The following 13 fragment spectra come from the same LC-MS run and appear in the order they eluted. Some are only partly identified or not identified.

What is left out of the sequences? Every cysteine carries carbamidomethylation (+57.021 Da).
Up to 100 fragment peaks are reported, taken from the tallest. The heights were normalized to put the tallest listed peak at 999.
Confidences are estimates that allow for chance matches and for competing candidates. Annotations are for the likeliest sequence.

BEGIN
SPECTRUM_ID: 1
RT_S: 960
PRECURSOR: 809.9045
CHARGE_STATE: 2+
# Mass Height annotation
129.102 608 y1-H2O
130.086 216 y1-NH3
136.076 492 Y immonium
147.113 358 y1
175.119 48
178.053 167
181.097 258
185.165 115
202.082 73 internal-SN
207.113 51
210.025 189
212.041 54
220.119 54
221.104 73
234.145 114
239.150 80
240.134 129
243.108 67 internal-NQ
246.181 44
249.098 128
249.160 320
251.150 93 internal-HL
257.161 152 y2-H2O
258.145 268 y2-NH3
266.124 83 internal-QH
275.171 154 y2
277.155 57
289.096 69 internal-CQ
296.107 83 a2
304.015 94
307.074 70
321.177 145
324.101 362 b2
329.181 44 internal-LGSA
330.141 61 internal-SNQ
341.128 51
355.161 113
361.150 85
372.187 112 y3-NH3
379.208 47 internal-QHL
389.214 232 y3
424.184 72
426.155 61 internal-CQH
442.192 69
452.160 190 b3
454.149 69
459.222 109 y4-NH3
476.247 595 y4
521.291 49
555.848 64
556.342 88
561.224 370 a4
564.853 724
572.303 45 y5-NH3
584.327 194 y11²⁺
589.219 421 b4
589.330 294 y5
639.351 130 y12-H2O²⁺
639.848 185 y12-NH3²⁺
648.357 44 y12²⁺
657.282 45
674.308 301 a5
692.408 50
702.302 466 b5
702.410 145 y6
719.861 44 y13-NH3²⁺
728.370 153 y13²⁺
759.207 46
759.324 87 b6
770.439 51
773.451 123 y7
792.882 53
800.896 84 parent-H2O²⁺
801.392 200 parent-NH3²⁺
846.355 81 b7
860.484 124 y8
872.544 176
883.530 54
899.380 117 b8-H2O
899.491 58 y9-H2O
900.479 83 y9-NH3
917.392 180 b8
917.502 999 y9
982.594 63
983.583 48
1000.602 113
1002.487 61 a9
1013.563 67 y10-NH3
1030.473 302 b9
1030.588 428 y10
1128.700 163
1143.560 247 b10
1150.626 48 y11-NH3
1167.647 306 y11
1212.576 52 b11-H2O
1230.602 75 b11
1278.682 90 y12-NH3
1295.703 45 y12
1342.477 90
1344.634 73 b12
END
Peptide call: YCQHLGSALLSNQK
Confidence in the match: very strong
Chemical formula: C69H111N21O22S | Calculated monoisotopic mass: 1617.7933 Da | Backbone bonds with an ion: 13 of 13 | Protein's organism: Homo sapiens

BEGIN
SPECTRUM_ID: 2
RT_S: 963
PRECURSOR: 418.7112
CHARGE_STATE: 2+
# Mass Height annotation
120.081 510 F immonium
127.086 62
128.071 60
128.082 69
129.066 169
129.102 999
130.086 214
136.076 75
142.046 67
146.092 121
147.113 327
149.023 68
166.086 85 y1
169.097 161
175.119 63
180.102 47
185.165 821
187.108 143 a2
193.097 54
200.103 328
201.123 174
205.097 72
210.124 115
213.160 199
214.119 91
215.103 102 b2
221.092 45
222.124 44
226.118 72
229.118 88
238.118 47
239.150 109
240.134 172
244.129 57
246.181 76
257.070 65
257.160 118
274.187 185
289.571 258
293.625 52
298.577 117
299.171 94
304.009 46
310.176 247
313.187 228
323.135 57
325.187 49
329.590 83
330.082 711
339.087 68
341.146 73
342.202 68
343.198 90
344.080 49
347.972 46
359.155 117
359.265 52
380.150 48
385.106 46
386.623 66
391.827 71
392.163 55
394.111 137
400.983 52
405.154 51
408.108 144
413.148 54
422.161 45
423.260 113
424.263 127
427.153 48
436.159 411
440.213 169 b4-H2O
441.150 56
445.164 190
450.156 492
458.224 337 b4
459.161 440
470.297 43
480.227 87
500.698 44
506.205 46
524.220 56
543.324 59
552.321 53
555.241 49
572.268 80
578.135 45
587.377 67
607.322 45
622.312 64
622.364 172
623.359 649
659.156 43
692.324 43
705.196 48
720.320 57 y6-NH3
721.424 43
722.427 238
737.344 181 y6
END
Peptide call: VDDKVNF
Confidence in the match: weak

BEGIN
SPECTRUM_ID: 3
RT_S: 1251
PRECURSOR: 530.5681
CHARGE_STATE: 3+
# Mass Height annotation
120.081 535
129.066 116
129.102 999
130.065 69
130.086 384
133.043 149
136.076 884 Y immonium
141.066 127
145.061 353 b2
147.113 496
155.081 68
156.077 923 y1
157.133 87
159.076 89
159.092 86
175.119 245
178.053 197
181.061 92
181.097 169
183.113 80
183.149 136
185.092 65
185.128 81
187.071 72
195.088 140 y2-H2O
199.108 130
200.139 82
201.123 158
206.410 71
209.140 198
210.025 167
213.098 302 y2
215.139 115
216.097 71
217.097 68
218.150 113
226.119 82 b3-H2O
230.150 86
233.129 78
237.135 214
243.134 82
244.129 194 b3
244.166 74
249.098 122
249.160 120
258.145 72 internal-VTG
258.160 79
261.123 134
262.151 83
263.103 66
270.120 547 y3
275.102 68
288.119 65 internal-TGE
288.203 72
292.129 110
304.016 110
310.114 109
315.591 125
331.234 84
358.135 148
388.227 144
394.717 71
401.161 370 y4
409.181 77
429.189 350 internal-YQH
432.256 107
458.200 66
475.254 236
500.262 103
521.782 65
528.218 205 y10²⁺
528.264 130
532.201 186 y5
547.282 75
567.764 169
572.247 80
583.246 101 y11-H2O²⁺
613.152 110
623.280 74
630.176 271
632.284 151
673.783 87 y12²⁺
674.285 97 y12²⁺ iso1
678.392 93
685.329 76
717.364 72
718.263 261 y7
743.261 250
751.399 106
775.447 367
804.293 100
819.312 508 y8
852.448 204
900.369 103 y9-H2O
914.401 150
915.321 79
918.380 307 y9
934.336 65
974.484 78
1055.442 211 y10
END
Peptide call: SGVYQHVTGEMMGGH
Confidence in the match: very strong
Chemical formula: C66H100N20O22S2 | Calculated monoisotopic mass: 1588.6762 Da | Backbone bonds with an ion: 11 of 14 | Protein's organism: Homo sapiens

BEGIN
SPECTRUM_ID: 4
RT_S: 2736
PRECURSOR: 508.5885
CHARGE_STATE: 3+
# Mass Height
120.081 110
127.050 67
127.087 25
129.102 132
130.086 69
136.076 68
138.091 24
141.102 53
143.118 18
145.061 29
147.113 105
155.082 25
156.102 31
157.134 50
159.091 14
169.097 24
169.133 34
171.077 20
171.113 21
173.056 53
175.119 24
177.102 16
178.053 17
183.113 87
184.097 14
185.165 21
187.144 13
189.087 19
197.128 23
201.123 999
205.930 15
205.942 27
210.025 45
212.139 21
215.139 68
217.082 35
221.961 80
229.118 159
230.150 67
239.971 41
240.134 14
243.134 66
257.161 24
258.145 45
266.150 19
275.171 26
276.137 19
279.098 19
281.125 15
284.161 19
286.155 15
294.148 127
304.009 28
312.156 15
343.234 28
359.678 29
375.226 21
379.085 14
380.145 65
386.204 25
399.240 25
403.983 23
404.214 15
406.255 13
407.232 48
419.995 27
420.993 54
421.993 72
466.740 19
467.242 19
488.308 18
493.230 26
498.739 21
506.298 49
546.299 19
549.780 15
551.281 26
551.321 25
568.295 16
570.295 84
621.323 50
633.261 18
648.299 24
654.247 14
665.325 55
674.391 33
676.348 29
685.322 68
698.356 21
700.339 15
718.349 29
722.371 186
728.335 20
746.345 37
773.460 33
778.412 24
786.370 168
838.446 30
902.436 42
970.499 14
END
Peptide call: not identified

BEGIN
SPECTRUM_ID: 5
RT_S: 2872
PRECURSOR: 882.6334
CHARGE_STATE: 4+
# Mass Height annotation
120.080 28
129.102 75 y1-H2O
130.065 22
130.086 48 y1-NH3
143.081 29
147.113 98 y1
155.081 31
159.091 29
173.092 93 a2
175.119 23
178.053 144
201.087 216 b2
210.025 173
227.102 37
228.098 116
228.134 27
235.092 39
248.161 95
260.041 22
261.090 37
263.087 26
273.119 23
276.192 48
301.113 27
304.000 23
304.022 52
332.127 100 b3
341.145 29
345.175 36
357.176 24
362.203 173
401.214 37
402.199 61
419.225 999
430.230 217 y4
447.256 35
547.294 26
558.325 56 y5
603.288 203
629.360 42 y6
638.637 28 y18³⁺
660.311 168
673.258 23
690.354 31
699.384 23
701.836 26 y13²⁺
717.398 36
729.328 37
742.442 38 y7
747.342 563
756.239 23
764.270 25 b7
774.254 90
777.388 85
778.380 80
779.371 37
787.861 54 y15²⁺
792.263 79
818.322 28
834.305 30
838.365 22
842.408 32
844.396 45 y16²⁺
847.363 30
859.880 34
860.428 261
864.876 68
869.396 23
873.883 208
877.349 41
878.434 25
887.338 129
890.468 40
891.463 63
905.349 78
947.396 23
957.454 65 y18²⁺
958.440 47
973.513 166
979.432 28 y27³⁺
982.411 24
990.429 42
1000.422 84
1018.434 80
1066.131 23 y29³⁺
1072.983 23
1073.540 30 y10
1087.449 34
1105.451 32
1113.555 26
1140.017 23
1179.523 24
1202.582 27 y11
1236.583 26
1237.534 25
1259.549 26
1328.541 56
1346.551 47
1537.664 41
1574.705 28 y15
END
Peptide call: AEMMEDGQVQEIDNPELGDAEEDSELAKPGEK, carrying an aluminium ion in place of three protons (+23.958 Da) at an undetermined site
Confidence in the match: weak

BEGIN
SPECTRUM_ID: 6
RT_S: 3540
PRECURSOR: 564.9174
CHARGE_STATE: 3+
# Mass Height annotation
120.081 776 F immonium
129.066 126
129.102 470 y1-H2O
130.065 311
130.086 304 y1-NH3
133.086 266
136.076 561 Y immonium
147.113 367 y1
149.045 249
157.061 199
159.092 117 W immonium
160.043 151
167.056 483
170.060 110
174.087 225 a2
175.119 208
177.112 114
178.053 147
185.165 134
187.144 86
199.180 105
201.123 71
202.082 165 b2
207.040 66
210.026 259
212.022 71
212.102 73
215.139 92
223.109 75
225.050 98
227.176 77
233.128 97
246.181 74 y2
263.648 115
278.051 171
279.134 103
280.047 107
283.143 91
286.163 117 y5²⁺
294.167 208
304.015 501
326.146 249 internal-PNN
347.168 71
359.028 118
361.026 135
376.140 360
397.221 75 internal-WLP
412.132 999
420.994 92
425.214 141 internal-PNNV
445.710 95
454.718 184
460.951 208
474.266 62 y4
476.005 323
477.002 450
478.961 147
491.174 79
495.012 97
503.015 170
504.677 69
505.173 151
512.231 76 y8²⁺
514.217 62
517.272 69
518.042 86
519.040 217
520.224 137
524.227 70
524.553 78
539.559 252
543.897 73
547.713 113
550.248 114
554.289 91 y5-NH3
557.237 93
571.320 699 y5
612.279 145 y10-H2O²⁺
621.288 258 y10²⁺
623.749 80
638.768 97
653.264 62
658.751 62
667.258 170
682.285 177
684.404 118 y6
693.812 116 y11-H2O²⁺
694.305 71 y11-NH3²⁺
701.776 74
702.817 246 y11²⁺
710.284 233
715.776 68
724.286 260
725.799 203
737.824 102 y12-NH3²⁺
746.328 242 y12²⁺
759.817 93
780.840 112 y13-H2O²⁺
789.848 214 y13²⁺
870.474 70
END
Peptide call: NSSYFADWLPNNVK with a calcium ion in place of two protons (+37.947 Da) (unlocalised)
Confidence in the match: strong
Protein's organism: Homo sapiens

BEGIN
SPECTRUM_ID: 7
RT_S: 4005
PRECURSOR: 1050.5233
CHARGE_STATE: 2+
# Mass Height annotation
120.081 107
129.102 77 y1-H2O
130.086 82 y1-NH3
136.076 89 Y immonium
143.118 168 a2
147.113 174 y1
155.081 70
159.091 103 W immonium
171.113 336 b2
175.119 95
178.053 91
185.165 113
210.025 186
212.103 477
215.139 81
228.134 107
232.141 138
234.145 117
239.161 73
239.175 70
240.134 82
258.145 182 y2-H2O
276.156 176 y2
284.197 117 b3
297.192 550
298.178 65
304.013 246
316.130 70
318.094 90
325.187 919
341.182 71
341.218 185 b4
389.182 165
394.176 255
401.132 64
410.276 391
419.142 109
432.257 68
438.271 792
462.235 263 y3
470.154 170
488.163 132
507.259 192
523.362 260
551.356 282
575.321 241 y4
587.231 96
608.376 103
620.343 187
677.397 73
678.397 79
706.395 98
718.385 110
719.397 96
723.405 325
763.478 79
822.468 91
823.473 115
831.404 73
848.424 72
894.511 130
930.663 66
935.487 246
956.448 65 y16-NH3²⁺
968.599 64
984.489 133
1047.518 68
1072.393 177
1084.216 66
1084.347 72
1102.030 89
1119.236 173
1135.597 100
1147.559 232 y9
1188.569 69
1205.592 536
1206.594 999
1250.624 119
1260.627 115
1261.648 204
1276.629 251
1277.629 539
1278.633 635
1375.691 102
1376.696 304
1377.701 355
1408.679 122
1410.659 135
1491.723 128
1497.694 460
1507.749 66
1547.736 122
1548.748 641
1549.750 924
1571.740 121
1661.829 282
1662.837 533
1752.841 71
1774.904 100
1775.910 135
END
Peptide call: AVIGSTYM(ox)LTQDEVLWEK isolated at M+1
Confidence in the match: weak
Alternatives: AVIGSTYM(ox)LTQ(deam)DEVLWEK, very weak
A deamidated peptide is hard to tell from a heavier isotope of the unmodified one.

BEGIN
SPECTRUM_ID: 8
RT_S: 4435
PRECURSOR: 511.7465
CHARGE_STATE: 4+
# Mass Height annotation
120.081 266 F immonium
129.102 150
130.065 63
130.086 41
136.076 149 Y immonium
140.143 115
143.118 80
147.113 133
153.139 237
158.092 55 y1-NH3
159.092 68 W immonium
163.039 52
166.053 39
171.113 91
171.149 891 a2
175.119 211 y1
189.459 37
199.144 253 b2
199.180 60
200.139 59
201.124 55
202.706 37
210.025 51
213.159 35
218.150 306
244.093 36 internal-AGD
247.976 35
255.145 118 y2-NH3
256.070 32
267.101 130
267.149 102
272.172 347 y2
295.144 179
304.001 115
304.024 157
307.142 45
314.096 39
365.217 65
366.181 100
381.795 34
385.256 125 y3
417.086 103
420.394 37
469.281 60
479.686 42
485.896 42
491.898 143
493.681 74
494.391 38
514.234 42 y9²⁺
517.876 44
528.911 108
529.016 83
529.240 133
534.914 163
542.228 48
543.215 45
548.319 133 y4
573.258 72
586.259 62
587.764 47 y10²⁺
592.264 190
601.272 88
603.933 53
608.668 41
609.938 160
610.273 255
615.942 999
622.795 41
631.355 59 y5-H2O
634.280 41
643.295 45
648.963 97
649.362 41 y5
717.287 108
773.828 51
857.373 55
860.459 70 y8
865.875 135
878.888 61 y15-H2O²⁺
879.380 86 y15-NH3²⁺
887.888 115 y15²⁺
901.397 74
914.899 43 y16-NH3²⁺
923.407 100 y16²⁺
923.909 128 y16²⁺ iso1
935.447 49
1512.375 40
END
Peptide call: VVAGDEWLFEGPGTYIPR with a potassium ion in place of a proton (+37.956 Da) (unlocalised)
Confidence in the match: strong
Protein's organism: Homo sapiens

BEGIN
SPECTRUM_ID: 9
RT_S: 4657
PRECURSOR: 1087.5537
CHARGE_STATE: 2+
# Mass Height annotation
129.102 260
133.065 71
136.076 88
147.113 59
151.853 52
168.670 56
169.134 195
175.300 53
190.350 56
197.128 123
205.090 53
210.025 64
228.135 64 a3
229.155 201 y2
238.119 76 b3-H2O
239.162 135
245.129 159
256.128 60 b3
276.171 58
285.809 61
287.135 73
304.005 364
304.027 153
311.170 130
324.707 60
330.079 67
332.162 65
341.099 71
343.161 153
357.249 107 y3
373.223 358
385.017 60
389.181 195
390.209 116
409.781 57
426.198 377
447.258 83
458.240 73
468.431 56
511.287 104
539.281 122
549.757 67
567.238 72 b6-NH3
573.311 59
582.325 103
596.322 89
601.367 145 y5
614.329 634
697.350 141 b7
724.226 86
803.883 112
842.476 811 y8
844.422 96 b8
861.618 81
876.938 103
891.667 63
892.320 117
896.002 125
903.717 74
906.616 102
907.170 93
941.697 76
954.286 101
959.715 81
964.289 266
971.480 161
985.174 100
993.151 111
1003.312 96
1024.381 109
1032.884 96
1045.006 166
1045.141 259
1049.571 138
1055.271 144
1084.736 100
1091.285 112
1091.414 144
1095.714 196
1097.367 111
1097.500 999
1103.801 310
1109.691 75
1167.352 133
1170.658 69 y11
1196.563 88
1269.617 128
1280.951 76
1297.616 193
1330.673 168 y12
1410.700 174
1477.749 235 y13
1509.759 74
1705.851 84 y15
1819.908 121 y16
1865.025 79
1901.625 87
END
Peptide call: ASPVNDIFCQSLPGSPFKPL
Confidence in the match: very strong
Chemical formula: C99H152N24O29S | Calculated monoisotopic mass: 2173.0878 Da | Backbone bonds with an ion: 10 of 19 | Protein's organism: Homo sapiens

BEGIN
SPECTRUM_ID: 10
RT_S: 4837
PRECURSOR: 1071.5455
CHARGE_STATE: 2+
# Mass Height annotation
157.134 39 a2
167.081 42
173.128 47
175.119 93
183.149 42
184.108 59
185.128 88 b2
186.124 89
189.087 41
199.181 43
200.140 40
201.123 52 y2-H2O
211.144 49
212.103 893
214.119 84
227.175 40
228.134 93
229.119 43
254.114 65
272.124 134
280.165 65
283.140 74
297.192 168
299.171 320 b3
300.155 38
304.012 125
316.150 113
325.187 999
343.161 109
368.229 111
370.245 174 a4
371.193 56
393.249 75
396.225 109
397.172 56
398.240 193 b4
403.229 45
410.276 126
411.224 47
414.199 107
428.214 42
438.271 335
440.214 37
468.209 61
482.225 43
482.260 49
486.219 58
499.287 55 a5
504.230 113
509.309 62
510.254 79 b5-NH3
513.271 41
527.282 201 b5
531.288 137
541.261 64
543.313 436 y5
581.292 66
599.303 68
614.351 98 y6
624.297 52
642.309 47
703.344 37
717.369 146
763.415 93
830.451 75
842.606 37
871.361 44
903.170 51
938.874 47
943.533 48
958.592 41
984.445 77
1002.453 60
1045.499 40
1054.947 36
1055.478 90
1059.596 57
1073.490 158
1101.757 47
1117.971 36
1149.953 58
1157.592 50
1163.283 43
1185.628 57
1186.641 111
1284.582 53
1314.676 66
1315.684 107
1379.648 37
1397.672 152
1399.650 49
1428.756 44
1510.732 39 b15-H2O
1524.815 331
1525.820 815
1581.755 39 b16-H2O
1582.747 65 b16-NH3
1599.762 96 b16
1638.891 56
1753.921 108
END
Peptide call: ALNVEPDGTGLTCSLAPNIIS
Confidence in the match: strong
Chemical formula: C91H152N24O33S | Calculated monoisotopic mass: 2141.0674 Da | Backbone bonds with an ion: 6 of 20 | Protein's organism: Homo sapiens

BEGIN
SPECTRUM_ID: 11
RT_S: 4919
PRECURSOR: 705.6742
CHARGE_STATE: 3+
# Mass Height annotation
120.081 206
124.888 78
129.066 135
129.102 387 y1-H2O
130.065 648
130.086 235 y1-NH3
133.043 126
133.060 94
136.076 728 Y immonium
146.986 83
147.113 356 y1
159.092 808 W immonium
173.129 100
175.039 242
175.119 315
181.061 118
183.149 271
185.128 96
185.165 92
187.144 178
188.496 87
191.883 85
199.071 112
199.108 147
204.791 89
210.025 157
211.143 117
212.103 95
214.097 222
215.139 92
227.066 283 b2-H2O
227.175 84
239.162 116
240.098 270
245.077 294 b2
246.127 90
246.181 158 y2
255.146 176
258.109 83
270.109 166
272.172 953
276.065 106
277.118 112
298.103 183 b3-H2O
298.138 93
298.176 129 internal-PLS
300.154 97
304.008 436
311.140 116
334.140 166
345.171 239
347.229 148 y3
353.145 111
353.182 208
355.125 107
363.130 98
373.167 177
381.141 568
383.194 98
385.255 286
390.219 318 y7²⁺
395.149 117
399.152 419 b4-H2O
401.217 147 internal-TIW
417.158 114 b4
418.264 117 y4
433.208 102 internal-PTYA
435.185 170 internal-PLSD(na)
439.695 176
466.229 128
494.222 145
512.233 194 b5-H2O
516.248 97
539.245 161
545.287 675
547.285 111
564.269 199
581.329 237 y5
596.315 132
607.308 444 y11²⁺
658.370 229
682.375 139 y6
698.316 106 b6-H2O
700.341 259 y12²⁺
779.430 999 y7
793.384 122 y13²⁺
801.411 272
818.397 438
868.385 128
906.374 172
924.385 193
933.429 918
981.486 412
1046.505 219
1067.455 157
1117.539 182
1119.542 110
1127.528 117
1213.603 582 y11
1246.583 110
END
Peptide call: EDATIWWPLSDPTYATVK with a sodium ion in place of a proton (+21.982 Da) (unlocalised)
Confidence in the match: strong
Protein's organism: Homo sapiens

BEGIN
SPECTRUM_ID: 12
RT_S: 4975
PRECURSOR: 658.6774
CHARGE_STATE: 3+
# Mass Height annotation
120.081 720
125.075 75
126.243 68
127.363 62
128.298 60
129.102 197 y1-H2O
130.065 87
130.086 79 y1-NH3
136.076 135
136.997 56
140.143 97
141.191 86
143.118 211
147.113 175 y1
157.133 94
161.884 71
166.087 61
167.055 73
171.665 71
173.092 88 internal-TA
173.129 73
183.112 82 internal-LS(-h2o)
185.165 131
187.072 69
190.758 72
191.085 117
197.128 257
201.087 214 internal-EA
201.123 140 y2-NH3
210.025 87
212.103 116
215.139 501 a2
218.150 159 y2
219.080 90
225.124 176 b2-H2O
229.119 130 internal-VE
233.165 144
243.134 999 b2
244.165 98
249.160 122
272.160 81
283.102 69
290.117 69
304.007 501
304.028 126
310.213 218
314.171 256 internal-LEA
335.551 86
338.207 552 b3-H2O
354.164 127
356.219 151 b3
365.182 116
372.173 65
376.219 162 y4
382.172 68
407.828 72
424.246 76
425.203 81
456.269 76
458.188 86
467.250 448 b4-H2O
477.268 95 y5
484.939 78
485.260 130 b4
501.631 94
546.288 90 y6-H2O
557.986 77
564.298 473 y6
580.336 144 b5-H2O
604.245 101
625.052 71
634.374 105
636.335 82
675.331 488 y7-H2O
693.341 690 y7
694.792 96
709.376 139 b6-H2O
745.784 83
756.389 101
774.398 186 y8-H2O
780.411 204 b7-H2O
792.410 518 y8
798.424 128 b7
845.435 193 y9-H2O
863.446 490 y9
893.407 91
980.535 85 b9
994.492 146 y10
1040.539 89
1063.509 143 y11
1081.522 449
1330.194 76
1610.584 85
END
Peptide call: ELLELEALS(-h2o)MAVESTGTAK
Confidence in the match: moderate
Alternatives: ELLELE(-h2o)ALSMAVESTGTAK, very weak
Too few site-determining ions to place the modification firmly.

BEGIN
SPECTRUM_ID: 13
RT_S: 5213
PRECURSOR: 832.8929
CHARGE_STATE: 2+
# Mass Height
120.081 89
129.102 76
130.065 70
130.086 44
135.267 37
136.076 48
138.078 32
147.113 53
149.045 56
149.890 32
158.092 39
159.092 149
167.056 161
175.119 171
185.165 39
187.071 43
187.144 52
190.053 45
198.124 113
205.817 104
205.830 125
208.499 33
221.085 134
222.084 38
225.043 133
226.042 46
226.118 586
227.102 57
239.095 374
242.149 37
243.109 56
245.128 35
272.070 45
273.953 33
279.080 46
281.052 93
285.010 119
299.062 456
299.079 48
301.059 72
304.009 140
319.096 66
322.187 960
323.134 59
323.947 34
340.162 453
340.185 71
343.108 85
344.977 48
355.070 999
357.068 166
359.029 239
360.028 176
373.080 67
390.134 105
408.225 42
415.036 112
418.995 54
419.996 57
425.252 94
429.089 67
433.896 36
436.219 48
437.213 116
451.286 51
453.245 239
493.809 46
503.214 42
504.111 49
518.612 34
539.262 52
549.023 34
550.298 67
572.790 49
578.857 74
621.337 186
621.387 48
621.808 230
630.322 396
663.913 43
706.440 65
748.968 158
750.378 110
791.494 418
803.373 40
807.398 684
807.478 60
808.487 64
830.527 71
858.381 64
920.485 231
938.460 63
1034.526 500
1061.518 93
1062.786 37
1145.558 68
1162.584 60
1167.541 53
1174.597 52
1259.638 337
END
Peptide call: no reliable match

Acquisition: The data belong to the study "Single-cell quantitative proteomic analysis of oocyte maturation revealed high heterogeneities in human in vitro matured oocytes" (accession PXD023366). The specimen is from Homo sapiens. Single oocytes lysed in RapiGest, reduced with DTT, alkylated with iodoacetamide, digested with trypsin, desalted on StageTips; label-free LC-MS/MS on a Q Exactive HF. Sample conditions: material: oocyte (single cell); time: metaphase II; treatment: in vitro maturation. Protease: trypsin. Fragmentation by HCD; spectra measured on Q Exactive HF.